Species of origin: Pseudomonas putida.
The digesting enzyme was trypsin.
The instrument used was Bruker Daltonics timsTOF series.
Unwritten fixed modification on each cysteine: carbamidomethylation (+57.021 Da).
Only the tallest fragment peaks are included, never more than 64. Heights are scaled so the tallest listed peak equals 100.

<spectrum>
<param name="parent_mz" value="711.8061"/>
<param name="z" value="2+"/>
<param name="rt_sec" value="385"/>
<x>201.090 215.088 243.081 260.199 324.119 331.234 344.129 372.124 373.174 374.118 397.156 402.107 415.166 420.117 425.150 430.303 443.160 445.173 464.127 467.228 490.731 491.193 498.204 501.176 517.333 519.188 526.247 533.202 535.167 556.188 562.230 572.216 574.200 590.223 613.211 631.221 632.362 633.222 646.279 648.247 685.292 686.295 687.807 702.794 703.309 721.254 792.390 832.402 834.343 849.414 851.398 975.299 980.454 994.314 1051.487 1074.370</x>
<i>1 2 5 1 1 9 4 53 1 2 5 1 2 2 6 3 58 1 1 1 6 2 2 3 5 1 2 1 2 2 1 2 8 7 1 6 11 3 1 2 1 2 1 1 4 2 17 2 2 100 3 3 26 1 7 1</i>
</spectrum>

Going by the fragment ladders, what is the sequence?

The neutral mass calculated from the precursor m/z 711.8061 and charge 2+ is 1421.598 Da.

The y series goes from the C-terminus, and its starting value is water plus a proton (19.018):
y2 260.199: +241.181 = a gap that could be K + L/I
y3 331.234: +71.035 = A
y4 430.303: +99.069 = V
y5 517.333: +87.030 = S
y6 632.362: +115.029 = D
y7 792.390: +160.028 = C(+57.02)
y8 849.414: +57.024 = G
y9 980.454: +131.040 = M
y10 1051.487: +71.033 = A
What is left from the last y ion to MH+: 371.12 = an unread stretch

With a proton (1.007) as the starting point, the b ladder from the N-terminus reads:
b? 243.081: +242.074 = an unread stretch
b? 372.124: +129.043 = E
b? 443.160: +71.036 = A
b? 574.200: +131.040 = M
b? 631.221: +57.021 = G

Combined: <242.074>EAMGCDSVA<241.181>. These steps give only the mass of each gap.

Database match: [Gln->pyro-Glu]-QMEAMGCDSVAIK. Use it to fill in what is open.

- [Gln->pyro-Glu]-QM: calculated 242.073, observed 242.074
- IK: calculated 241.179, observed 241.181
Peptide mass: 1421.599 Da (calculated).

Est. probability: 0.99
Labelled peaks: 243.081: b2, 260.199: y2, 331.234: y3, 344.129: a3, 372.124: b3, 373.174: int DSVA, 415.166: a4, 420.117: int GCDS, 425.150: b4-18, 430.303: y4, 443.160: b4, 464.127: int MGCD, 490.731: y9^2, 517.333: y5, 526.247: y10^2, 556.188: b5-18, 574.200: b5, 613.211: b6-18, 631.221: b6, 632.362: y6, 792.390: y7, 849.414: y8, 975.299: b9-18, 980.454: y9, 1051.487: y10, 1074.370: b10-18